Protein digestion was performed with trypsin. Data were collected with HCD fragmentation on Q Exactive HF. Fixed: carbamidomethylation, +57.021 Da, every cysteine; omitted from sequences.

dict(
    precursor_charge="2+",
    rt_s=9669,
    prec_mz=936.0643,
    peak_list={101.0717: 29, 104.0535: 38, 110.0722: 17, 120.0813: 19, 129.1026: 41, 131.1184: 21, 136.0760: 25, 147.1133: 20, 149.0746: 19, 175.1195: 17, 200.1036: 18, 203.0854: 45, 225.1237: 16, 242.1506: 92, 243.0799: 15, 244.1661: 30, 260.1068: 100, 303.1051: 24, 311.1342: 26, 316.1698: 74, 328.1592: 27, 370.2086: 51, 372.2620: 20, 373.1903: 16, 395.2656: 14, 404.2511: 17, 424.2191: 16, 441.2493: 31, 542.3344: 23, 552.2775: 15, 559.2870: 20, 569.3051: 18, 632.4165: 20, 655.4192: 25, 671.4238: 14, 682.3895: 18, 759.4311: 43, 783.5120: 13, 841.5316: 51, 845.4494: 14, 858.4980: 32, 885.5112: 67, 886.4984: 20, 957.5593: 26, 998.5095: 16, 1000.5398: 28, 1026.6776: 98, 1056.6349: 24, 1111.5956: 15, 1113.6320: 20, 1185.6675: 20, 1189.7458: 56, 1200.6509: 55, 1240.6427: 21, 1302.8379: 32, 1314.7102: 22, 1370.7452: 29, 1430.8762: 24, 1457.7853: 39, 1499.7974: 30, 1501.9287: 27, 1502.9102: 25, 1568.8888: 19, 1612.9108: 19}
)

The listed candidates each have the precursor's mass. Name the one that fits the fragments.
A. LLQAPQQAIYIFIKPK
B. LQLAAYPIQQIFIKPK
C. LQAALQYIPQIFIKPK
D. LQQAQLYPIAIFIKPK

Option: D; peptide: LQQAQLYPIAIFIKPK.

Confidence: firm
Interpreted peaks: 101.0717 -> imm Q; 120.0813 -> imm F; 129.1026 -> y1-H2O; 136.0760 -> imm Y; 147.1133 -> y1; 225.1237 -> b2-NH3; 242.1506 -> b2; 244.1661 -> y2; 370.2086 -> b3; 372.2620 -> y3; 395.2656 -> internal-PIAI; 424.2191 -> b4-NH3; 441.2493 -> b4; 542.3344 -> internal-PIAIF; 552.2775 -> b5-NH3; 569.3051 -> b5; 632.4165 -> y5; 655.4192 -> internal-PIAIFI; 682.3895 -> b6; 845.4494 -> b7; 1026.6776 -> y9; 1189.7458 -> y10; 1302.8379 -> y11; 1430.8762 -> y12; 1501.9287 -> y13
Probable second peptide in the scan: MQINAEEVVVGDLVEVK/2 at m/z 936.49, with 260.1068 -> b2; 373.1903 -> b3; 759.4311 -> y7; 858.4980 -> y8; 957.5593 -> y9; 1056.6349 -> y10; 1499.7974 -> y14